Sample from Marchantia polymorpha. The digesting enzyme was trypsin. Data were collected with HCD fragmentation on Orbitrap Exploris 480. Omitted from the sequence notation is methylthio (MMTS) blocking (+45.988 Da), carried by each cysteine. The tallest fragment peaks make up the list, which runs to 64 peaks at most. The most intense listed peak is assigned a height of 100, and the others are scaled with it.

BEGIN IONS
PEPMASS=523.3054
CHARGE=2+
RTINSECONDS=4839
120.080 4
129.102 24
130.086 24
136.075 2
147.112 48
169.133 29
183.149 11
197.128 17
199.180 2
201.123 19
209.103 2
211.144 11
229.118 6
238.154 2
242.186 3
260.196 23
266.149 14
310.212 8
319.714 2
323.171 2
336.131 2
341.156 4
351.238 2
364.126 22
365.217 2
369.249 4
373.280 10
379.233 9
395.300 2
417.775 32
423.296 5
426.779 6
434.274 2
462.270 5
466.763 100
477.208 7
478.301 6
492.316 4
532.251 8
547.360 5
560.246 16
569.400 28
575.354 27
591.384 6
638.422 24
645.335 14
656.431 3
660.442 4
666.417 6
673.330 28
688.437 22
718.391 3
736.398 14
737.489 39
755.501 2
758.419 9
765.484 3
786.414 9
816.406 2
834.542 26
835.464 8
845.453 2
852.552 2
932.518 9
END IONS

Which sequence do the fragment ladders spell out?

From precursor m/z 523.3054 and charge 2+, the neutral mass comes to 1044.596 Da.

y-ion series, C-terminus onward, starting at 19.018 (water plus a proton):
y1 147.112: +128.094 = K
y2 260.196: +113.084 = L/I
y3 373.280: +113.084 = L/I
y5 569.400: +196.120 = a gap consistent with P + V
y6 736.398: +166.998 = S(+79.97)
y7 835.464: +99.066 = V
y8 932.518: +97.054 = P
Spacing between the final y ion and MH+: 113.09 = L/I

b ions in order from the N-terminus, measured from a proton (1.007):
b2 211.144: +210.137 = a gap consistent with L/I + P
b3 310.212: +99.068 = V
b4 477.208: +166.996 = S(+79.97)
b6 673.330: +196.122 = a gap consistent with P + V
b7 786.414: +113.084 = L/I
Remainder from the last b ion to MH+ minus water: 241.18 = a gap consistent with K + L/I

Combined: LPVS(+79.97)<196.122>LLK. These steps give only the mass of each gap. Read L as L or I.

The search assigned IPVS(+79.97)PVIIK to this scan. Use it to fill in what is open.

Gap 196.122 -> PV (196.121)
The whole peptide comes to 1044.598 Da, against 1044.596 measured.

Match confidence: 0.99
Explained peaks:
* 129.102 = y1-H2O
* 130.086 = y1-NH3
* 147.112 = y1
* 169.133 = internal PV-CO
* 183.149 = a2
* 197.128 = internal PV
* 211.144 = b2
* 242.186 = y2-H2O
* 260.196 = y2
* 310.212 = b3
* 319.714 = y6-H3PO4 2+
* 364.126 = internal PVS(+79.97)
* 369.249 = y7-H3PO4 2+
* 373.280 = y3
* 379.233 = b4-H3PO4
* 417.775 = y8-H3PO4 2+
* 423.296 = internal PVII
* 466.763 = y8 2+
* 477.208 = b4
* 560.246 = internal PVS(+79.97)PV
* 569.400 = y5
* 575.354 = b6-H3PO4
* 638.422 = y6-H3PO4
* 645.335 = a6
* 673.330 = b6
* 688.437 = b7-H3PO4
* 718.391 = y6-H2O
* 736.398 = y6
* 737.489 = y7-H3PO4
* 758.419 = a7
* 786.414 = b7
* 834.542 = y8-H3PO4
* 835.464 = y7
* 932.518 = y8